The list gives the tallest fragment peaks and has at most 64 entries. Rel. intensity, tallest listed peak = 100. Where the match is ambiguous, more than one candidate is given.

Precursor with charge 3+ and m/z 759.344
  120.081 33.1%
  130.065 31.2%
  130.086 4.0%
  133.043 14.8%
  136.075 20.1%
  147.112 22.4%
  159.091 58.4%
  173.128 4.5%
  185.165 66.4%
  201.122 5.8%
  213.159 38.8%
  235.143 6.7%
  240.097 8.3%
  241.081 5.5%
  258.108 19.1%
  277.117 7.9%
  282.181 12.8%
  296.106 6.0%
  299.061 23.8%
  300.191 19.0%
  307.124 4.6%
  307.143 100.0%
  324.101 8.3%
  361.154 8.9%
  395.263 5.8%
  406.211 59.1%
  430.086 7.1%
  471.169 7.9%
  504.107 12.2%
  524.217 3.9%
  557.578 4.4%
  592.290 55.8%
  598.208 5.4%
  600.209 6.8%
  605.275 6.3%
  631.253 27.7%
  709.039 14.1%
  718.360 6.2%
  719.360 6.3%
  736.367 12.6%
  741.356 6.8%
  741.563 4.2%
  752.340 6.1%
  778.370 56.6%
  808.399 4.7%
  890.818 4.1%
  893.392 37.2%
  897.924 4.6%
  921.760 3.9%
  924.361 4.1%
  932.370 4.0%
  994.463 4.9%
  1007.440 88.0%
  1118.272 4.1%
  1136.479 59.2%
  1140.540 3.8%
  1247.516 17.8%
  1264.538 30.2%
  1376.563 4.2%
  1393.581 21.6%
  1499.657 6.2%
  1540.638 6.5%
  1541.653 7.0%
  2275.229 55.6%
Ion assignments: 147.11 y_1; 307.14 y_2; 406.21 y_3; 592.29 y_4; 778.37 y_5; 893.39 y_6; 1007.44 y_7; 1136.48 y_8; 1264.54 y_9; 1393.58 y_10; 1540.64 y_11; 932.37 y_13(2+); 213.16 b_2; 300.19 b_3; 736.37 b_6; 1140.54 b_9; 130.09 y_1-17; 1247.52 y_9-17; 1376.56 y_10-17; 282.18 b_3-18; 395.26 b_4-18; 718.36 b_6-18; 994.46 b_8-18; 185.17 a_2; 173.13 int(IS-28); 201.12 int(IS); 240.10 int(EQ-18); 258.11 int(EQ); 277.12 int(FE); 296.11 int(C(cam)Y-28); 324.10 int(C(cam)Y); 361.15 int(SIC(cam)); 471.17 int(C(cam)YF); 524.22 int(SIC(cam)Y); 600.21 int(C(cam)YFE); 120.08 F immonium; 133.04 C(cam) immonium; 136.08 Y immonium; 159.09 W immonium; 1541.65 y_11+i
Proposed sequence: VISIC(cam)YFEQENDWWVC(cam)K
Probability correct: 0.99
Could also be: none found
Modifications: carbamidomethylation on C5 and carbamidomethylation on C16
Elemental formula: C104H146N24O30S2
Bond coverage: 14 of 16
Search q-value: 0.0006
Order not shown by the fragments: V1-I2, C5-Y6

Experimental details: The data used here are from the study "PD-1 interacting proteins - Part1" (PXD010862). Sampled organism(s): Mus musculus. Recorded for this sample: material: CD4+ effector T cells; extract: Strep-Tactin affinity purification of PD-1 complexes. Proteolysis was carried out with trypsin. Spectra from Orbitrap Fusion Lumos. Charge deconvolution was applied to those fragments whose charge was readable.